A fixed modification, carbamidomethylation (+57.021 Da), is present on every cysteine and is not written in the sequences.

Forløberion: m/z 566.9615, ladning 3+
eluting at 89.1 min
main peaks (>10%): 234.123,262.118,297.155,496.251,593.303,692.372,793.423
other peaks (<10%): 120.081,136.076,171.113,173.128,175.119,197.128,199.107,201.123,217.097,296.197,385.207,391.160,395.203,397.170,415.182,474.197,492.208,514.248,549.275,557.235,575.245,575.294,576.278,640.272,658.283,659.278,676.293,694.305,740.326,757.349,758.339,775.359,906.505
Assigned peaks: 120.08 Imm-F | 136.08 Imm-Y | 171.11 internal-PT-CO | 173.13 internal-TV-CO | 175.12 y1+ | 197.13 internal-VP | 199.11 internal-PT | 201.12 internal-TV | 234.12 a2+ | 262.12 b2+ | 297.16 y5++ | 391.16 b3+ | 395.20 y3+ | 474.20 b4-H2O+ | 492.21 b4+ | 496.25 y4+ | 575.25 b5-H2O+ | 575.29 y5-H2O+ | 576.28 y5-NH3+ | 593.30 y5+ | 676.29 b6-H2O+ | 692.37 y6+ | 694.31 b6+ | 775.36 b7-H2O+ | 793.42 y7+ | 906.51 y8+
Leading candidate: NFETTTVITVPTGYR
ID confidence: confident
Competing matches: none
Theoretical neutral mass: 1697.8625 Da | Error: +0.1 ppm | Share of listed intensity explained: 86% | Taxon: Homo sapiens

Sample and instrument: Organism: Homo sapiens. Sample conditions: extract: depleted plasma, basic reversed-phase peptide fraction; fraction: 2. Dissociation method: HCD.